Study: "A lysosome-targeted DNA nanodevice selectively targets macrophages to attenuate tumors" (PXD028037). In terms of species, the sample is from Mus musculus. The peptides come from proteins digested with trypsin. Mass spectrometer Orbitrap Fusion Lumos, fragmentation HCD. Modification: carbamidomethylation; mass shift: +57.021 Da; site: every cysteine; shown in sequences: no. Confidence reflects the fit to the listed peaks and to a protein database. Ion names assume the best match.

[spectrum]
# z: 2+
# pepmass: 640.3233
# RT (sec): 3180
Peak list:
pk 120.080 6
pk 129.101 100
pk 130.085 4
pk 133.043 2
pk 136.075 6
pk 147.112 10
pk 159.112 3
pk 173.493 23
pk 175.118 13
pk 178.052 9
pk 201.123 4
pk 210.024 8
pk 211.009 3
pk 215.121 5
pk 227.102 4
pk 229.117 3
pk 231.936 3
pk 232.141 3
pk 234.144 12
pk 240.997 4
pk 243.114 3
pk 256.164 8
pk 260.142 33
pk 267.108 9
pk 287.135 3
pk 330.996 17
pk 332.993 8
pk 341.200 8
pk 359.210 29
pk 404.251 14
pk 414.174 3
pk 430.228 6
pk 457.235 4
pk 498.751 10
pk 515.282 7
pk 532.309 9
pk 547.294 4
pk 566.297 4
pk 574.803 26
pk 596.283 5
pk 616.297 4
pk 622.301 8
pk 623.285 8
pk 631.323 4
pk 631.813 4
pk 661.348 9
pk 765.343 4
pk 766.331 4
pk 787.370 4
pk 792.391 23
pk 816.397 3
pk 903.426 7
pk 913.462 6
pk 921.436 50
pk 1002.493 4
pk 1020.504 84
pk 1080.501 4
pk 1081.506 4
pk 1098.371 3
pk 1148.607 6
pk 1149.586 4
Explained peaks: [(147.112, "y1+"), (234.144, "y2+"), (404.251, "y4+"), (532.309, "y5+"), (661.348, "y6+"), (792.391, "y7+"), (921.436, "y8+"), (1020.504, "y9+"), (1148.607, "y10+"), (574.803, "y10++"), (260.142, "b2+"), (359.210, "b3+"), (129.101, "y1-H2O+"), (130.085, "y1-NH3+"), (515.282, "y5-NH3+"), (903.426, "y8-H2O+"), (1002.493, "y9-H2O+"), (243.114, "b2-NH3+"), (341.200, "b3-H2O+"), (631.323, "precursor-H2O++"), (631.813, "precursor-NH3++"), (201.123, "internal LS"), (229.117, "internal VE")]
Leading candidate: MKVEMEQGLSK
Chance of being right: 99%
PTMs: none | Monoisotopic mass: 1278.6312 Da | Precursor error: +0.7 ppm | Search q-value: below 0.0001 | Source protein: Hexokinase-2 (Hk2, O08528) | Position in protein: 491-501 | Species: Mus musculus | Stretches of unproven order: G8-L9